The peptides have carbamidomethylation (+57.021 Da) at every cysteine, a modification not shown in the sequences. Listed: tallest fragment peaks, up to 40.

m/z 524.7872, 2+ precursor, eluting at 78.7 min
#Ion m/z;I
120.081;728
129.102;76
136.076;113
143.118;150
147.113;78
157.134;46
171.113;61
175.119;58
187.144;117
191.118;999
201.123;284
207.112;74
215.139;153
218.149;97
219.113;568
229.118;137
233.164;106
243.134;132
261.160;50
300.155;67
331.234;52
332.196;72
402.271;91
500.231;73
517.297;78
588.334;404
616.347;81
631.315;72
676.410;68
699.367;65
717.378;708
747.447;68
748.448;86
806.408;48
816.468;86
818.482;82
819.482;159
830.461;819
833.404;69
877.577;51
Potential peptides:
- AFLEADALAK (highly likely, 90%)
- AFIEADALAK (less likely, 5%)
The sequence fits with Ile and with Leu.
PTMs: none
Molecular formula: C48H77N11O15
Calculated mass: 1047.5601 Da
Precursor mass error: -0.2 ppm
Intensity explained: 77%
Bonds covered: 8 of 9
Observed mass: 1047.560 Da
Residues the ladder does not order: A1-F2
Peak assignments, taking the likeliest candidate: 191.118 a2, 830.461 y8, 120.081 imm. F, 717.378 y7, 219.113 b2, 588.334 y6, 201.123 y2-NH3, 215.139 internal LE-CO, 243.134 internal LE, 233.164 internal FL-CO, 218.149 y2, 402.271 y4, 517.297 y5, 147.113 y1, 129.102 y1-H2O, 332.196 b3, 300.155 internal DAL, 699.367 y7-H2O, 331.234 y3, 261.160 internal FL

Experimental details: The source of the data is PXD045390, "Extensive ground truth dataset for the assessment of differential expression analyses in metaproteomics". The peptides come from proteins digested with trypsin. Mass spectrometer: Orbitrap Exploris 480. Fragmentation method: HCD.